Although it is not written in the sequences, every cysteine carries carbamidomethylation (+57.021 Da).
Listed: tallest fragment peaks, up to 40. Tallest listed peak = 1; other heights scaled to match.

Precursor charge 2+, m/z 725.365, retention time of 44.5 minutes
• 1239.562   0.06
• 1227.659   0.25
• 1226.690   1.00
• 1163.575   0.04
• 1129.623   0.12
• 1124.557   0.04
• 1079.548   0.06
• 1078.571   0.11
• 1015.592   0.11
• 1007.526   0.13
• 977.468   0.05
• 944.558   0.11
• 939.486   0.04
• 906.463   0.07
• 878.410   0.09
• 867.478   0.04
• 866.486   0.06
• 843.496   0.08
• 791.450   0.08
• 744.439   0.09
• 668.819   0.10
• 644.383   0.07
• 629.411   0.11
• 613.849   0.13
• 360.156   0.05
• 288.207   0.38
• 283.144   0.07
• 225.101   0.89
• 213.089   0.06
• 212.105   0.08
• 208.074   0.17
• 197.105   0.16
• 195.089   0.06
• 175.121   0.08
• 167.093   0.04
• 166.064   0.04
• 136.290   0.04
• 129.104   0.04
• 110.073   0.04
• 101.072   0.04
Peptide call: IPDFVCQGGDITK (85%)
Chemical formula: C63H100N16O21S
Calculated monoisotopic mass: 1448.6970 Da
Bonds covered: 5 of 12
Order not shown by the fragments: C6-K13
Ion assignments:
668.819 y12²⁺
878.410 y8
1239.562 y11
977.468 y9
129.104 y1-H2O
101.072 Imm-Q
1124.557 y10

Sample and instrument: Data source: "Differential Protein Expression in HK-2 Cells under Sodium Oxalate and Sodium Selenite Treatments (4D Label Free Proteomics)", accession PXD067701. Taxon: Homo sapiens. Sample details: strain: HK-2; material: cells; treatment: sodium oxalate. Digestion protease: trypsin. Instrument and fragmentation method: Q Exactive, HCD.